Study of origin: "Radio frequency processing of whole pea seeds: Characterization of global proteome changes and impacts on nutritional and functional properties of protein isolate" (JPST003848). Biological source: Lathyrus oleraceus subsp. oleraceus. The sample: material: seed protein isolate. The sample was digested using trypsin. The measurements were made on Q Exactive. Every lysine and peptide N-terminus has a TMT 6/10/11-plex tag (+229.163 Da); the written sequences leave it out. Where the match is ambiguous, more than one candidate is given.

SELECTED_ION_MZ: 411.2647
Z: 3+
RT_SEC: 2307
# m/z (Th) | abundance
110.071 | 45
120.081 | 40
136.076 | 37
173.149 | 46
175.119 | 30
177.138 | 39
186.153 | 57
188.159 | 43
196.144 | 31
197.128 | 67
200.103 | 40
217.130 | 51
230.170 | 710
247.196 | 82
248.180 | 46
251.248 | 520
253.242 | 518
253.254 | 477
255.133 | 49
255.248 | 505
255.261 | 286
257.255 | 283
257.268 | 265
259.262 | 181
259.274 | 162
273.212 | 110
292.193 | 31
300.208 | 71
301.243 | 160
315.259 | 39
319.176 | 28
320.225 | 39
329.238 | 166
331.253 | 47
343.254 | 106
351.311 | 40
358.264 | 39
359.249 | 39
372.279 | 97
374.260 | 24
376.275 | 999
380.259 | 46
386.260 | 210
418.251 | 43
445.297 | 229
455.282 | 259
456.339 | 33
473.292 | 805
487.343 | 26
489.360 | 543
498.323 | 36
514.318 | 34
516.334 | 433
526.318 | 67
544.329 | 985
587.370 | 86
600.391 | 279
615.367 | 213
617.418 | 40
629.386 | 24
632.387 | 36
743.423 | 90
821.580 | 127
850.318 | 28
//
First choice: VGSAAQLK [favoured]; or VGSAAQIK [outside chance]
The sequence fits with Ile and with Leu.
Neutral mass: 1230.772 Da
Peak annotations (top candidate): 200.103: internal AQ | 230.170: intact tag | 301.243: a1 | 329.238: b1 | 358.264: a2 | 359.249: y1-17 | 376.275: y1 | 386.260: b2 | 445.297: a3 | 455.282: b3-18 | 473.292: b3 | 489.360: y2 | 516.334: a4 | 526.318: b4-18 | 544.329: b4 | 587.370: a5 | 600.391: y3-17 | 615.367: b5 | 617.418: y3 | 743.423: b6